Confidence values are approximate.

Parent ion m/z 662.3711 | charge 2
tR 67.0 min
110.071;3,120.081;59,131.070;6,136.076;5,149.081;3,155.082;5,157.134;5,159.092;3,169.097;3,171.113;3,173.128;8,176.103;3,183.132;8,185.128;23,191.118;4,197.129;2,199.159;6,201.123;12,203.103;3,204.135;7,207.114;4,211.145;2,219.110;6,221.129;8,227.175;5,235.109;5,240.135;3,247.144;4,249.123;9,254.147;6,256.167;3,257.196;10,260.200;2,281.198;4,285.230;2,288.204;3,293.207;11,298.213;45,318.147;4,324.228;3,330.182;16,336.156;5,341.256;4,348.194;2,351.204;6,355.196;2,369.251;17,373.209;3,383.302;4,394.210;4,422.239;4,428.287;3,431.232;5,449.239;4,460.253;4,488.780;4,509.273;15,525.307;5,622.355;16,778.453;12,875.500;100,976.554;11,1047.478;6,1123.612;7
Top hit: LSFTPGVISAFGK
Reliability: confident, 99%
Calculated monoisotopic mass: 1322.7234 Da
Error: +3.2 ppm
Bond coverage: 9 of 12
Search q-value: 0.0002
Measured neutral mass: 1322.728 Da
Stretches of unproven order: L1-S2, G6-V7, G12-K13
Peak assignments: 120.081 [F immonium]; 155.082 [PG internal]; 173.128 [a2]; 201.123 [b2]; 204.135 [y2]; 207.114 [SF-CO internal]; 221.129 [FT-CO internal]; 235.109 [SF internal]; 249.123 [FT internal]; 318.147 [SFT-H2O internal]; 330.182 [b3-H2O]; 336.156 [SFT internal]; 348.194 [b3]; 351.204 [y3]; 355.196 [TPGV internal]; 422.239 [y4]; 431.232 [b4-H2O]; 449.239 [b4]; 488.780 [y10^2]; 509.273 [y5]; 525.307 [PGVISA internal]; 622.355 [y6]; 778.453 [y8]; 875.500 [y9]; 976.554 [y10]; 1123.612 [y11]

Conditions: Origin (species): Acipenser baerii. enzyme=trypsin. Acquisition instrument: Orbitrap Exploris 480.